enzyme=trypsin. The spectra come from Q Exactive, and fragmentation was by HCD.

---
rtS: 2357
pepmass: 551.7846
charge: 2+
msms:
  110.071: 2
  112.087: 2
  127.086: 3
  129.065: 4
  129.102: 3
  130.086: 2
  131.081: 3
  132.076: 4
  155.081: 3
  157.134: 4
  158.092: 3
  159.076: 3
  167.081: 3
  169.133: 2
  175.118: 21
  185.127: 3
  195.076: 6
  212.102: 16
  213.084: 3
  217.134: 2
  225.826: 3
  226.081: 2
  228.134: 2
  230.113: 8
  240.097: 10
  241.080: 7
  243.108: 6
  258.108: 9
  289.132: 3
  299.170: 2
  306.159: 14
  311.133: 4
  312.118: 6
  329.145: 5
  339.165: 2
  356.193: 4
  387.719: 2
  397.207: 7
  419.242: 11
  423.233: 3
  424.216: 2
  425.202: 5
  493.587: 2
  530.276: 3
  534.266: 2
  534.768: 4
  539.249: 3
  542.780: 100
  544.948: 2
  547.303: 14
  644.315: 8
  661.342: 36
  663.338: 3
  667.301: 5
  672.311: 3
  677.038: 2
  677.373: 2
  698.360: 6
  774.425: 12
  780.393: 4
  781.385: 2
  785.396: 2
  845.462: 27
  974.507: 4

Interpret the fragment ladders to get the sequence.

With m/z 551.7846 and charge 2+, the precursor has a neutral mass of 1101.555 Da.

From the C-terminus, the y series, with water plus one proton (19.018) as its origin:
y1 175.118: +156.100 = R
y2 306.159: +131.041 = M
y3 419.242: +113.083 = L/I
y4 547.303: +128.061 = Q
y5 661.342: +114.039 = N
y6 774.425: +113.083 = L/I
y7 845.462: +71.037 = A
y8 974.507: +129.045 = E
How far from the last y ion to MH+? 128.05 = Q

b-ion ladder, read starting at the N-terminus, from a single proton (1.007):
b2 258.108: +257.101 = a gap that may be A + W, or C(+57.02) + P, or E + Q (this step gives no order)
b3 329.145: +71.037 = A

The matched peptide reads QEALNQLMR and has a calculated mass of 1101.560 Da. The steps do not tell L from I, so the letters chosen there are not shown by the ladders.

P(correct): 99%
Matched peaks: 175.12: y1+ | 306.16: y2+ | 419.24: y3+ | 547.30: y4+ | 661.34: y5+ | 774.43: y6+ | 387.72: y6++ | 845.46: y7+ | 423.23: y7++ | 974.51: y8+ | 258.11: b2+ | 329.15: b3+ | 158.09: y1-NH3+ | 289.13: y2-NH3+ | 530.28: y4-NH3+ | 644.32: y5-NH3+ | 240.10: b2-H2O+ | 241.08: b2-NH3+ | 311.13: b3-H2O+ | 312.12: b3-NH3+ | 424.22: b4-H2O+ | 425.20: b4-NH3+ | 539.25: b5-NH3+ | 667.30: b6-NH3+ | 780.39: b7-NH3+ | 230.11: a2+ | 542.78: precursor-H2O++ | 157.13: internal-AL-CO | 185.13: internal-AL | 228.13: internal-LN | 243.11: internal-NQ | 299.17: internal-ALN | 356.19: internal-LNQ | 112.09: imm R-NH3